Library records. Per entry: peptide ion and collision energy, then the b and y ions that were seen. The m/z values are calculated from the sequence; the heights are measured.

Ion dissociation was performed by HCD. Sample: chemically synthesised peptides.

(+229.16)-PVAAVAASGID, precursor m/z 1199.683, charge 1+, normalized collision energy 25
-----
> 426.291|3101 (b(2))
> 497.328|2800 (b(3))
> 568.366|6201 (b(4))
> 667.434|10000 (b(5))
> 738.471|8901 (b(6))
> 809.508|9600 (b(7))
> 896.540|6802 (b(8))
> 953.562|3601 (b(9))
> 1066.646|9502 (b(10))
-----

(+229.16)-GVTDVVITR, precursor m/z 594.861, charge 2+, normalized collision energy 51
-----
> 175.119|2900 (y(1))
> 276.167|600 (y(2))
> 287.192|1500 (b(1))
> 386.260|1100 (b(2))
> 389.251|300 (y(3))
> 487.308|600 (b(3))
> 488.319|300 (y(4))
> 587.388|800 (y(5))
> 602.335|10000 (b(4))
> 701.403|1000 (b(5))
> 702.414|300 (y(6))
> 800.472|100 (b(6))
-----

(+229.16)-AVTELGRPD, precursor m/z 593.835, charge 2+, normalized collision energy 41
-----
> 231.098|8501 (y(2))
> 301.207|5298 (b(1))
> 400.276|2800 (b(2))
> 444.220|1100 (y(4))
> 478.790|3799 (b(7)^2+)
> 501.323|3101 (b(3))
> 527.316|900 (b(8)^2+)
> 557.304|3601 (y(5))
> 630.366|10000 (b(4))
> 686.347|500 (y(6))
> 743.450|2800 (b(5))
> 787.394|2600 (y(7))
> 800.472|3101 (b(6))
> 886.463|2500 (y(8))
-----

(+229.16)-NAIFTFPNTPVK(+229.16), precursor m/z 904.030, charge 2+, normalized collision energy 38
-----
> 344.213|4900 (b(1))
> 376.276|6201 (y(1))
> 415.250|10000 (b(2))
> 475.344|500 (y(2))
> 528.334|7598 (b(3))
> 572.397|8901 (y(3))
> 673.445|1700 (y(4))
> 675.403|4399 (b(4))
> 732.427|1000 (y(11)^2+)
> 776.450|4099 (b(5))
> 787.488|500 (y(5))
> 884.540|6299 (y(6))
> 923.519|2000 (b(6))
> 1031.609|1000 (y(7))
> 1132.656|600 (y(8))
> 1134.615|300 (b(8))
> 1235.662|300 (b(9))
> 1279.725|600 (y(9))
> 1392.809|100 (y(10))
-----

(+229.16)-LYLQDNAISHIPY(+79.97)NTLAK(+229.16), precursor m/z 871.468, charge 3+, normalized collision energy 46
-----
> 343.254|7002 (b(1))
> 376.276|6099 (y(1))
> 447.313|5898 (y(2))
> 506.318|10000 (b(2))
> 560.397|1899 (y(3))
> 619.402|7202 (b(3))
> 661.445|1100 (y(4))
> 747.460|3101 (b(4))
> 775.488|800 (y(5))
> 862.487|5601 (b(5))
> 976.530|4399 (b(6))
> 1047.567|3301 (b(7))
> 1115.570|500 (y(7))
> 1160.651|700 (b(8))
> 1247.683|400 (b(9))
-----